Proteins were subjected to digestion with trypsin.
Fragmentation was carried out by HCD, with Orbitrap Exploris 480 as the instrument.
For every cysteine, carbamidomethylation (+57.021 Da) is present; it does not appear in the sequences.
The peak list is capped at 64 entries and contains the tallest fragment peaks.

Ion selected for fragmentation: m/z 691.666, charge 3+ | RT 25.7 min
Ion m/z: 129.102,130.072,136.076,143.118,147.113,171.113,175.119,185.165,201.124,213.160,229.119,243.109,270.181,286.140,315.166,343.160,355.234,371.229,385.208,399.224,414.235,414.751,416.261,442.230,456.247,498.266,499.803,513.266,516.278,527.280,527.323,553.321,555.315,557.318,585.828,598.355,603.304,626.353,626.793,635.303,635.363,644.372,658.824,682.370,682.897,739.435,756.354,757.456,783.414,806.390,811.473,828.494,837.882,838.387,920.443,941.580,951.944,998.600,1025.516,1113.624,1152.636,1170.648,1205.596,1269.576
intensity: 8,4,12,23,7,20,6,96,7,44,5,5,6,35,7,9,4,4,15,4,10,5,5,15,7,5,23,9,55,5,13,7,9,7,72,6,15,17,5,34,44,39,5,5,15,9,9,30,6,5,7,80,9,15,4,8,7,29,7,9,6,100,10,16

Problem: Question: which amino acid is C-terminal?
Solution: It is arginine (R).

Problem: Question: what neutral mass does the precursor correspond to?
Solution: It comes to 2071.976 Da, via (m/z − 1.00728) × 3.

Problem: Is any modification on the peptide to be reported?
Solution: Yes. What should be reported: oxidation on M9.

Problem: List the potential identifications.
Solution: VADLYNQPM(+15.99)NQTEHQLR
ID confidence: 99%
Lower-ranked matches: n/a

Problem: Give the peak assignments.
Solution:
136.076  immonium Y
143.118  a_2+
171.113  b_2+
175.119  y_1+
286.140  b_3+
371.229  a_4+
399.224  b_4+
416.261  y_3+
513.266  y_8++
553.321  y_4+
603.304  y_10-CH4SO++
626.793  y_10-NH3++
635.303  y_10++
682.370  y_5+
756.354  y_12++
783.414  y_6+
837.882  y_13++
838.387  y_13++ M+1
951.944  y_15++
1025.516  y_8+
1205.596  y_10-CH4SO+
Probably mixed in: IVGDGIAIKPTGNK (2+), giving y_1+ 147.113, b_2+ 213.160, b_3+ 270.181, b_4+ 385.208, b_5+ 442.230, y_5+ 516.278, b_6+ 555.315, b_7+ 626.353, y_6+ 644.372, b_8+ 739.435, y_7+ 757.456, y_8+ 828.494, y_9+ 941.580, y_10+ 998.600, y_11+ 1113.624, y_12+ 1170.648